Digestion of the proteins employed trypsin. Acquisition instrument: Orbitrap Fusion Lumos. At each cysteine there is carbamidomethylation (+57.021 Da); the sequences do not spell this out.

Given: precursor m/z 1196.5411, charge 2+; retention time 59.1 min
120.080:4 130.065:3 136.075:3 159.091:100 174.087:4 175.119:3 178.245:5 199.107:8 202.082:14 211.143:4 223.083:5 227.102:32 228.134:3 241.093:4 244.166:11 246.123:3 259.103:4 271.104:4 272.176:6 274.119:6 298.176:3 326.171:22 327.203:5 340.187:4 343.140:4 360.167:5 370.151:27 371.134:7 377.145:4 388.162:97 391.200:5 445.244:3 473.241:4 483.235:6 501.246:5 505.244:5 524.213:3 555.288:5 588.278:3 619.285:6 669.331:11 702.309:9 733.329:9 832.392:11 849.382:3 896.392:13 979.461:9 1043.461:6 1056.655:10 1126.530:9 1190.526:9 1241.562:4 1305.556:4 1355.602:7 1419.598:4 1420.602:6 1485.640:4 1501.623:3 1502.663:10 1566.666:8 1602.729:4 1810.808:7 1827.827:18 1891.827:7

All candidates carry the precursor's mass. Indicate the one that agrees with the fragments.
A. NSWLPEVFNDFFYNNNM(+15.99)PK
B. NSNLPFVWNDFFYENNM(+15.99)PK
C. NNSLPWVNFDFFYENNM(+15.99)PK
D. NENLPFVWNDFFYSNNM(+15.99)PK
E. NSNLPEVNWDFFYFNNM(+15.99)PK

Chosen: A (NSWLPEVFNDFFYNNNM(+15.99)PK).

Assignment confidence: 99%
Fragment matches: 120.080 (imm F); 136.075 (imm Y); 159.091 (imm W); 174.087 (a2); 199.107 (int PE-CO); 202.082 (b2); 211.143 (int LP); 227.102 (int PE); 244.166 (y2); 246.123 (int SW-CO); 274.119 (int SW); 326.171 (int PEV); 327.203 (y3-CH4SO); 340.187 (int LPE); 360.167 (a3); 370.151 (b3-H2O); 371.134 (b3-NH3); 377.145 (int FND); 388.162 (b3); 391.200 (y3); 473.241 (int PEVF); 483.235 (b4-H2O); 501.246 (b4); 505.244 (y4); 524.213 (int FNDF); 555.288 (y5-CH4SO); 619.285 (y5); 669.331 (y6-CH4SO); 702.309 (int PEVFND); 733.329 (y6); 832.392 (y7-CH4SO); 896.392 (y7); 979.461 (y8-CH4SO); 1043.461 (y8); 1126.530 (y9-CH4SO); 1190.526 (y9); 1241.562 (y10-CH4SO); 1305.556 (y10); 1355.602 (y11-CH4SO); 1419.598 (y11); 1420.602 (y11 M+1); 1502.663 (y12-CH4SO); 1566.666 (y12); 1827.827 (y15-CH4SO); 1891.827 (y15)